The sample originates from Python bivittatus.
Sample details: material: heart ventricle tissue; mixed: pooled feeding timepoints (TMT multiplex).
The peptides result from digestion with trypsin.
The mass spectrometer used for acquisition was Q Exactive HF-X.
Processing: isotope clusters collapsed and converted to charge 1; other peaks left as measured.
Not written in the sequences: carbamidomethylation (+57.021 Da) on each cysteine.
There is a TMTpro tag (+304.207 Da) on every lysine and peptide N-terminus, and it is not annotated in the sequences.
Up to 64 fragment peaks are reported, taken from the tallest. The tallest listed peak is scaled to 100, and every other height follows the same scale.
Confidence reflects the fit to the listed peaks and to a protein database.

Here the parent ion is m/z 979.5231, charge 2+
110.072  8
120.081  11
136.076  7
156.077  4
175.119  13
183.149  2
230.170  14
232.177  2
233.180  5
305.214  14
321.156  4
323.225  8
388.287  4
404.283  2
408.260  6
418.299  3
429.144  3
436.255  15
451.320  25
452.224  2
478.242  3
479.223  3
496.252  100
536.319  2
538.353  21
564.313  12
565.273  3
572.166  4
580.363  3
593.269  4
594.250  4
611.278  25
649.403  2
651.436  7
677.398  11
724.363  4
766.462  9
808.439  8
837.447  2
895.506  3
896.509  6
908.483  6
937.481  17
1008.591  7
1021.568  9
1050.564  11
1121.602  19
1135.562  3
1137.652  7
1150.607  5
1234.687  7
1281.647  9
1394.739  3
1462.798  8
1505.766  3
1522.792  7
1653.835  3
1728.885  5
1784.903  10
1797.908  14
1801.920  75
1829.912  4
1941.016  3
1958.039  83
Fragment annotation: 136.076: imm Y; 175.119: y1; 305.214: intact tag; 321.156: y2-NH3; 408.260: a1; 436.255: b1; 478.242: y4-H2O; 479.223: y4-NH3; 496.252: y4; 536.319: a2; 564.313: b2; 593.269: y5-H2O; 594.250: y5-NH3; 611.278: y5; 649.403: a3; 677.398: b3; 724.363: y6; 808.439: b4; 837.447: y7; 908.483: y8; 937.481: b5; 1021.568: y9; 1050.564: b6; 1121.602: b7; 1150.607: y10; 1234.687: b8; 1281.647: y11; 1394.739: y12; 1462.798: b10; 1505.766: y13-NH3; 1522.792: y13; 1958.039: precursor
What it could be:
1. MQLMELAILN[Deamidated]GTYR, 0.99
Modifications: deamidation on N10; Error: -1.1 ppm; Bonds covered: 11 of 13; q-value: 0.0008; From protein: Protein quaking isoform X1 (QKI, A0A9F2QX03); Organism: Python bivittatus; Order not fixed by the main ion series: G11-Y13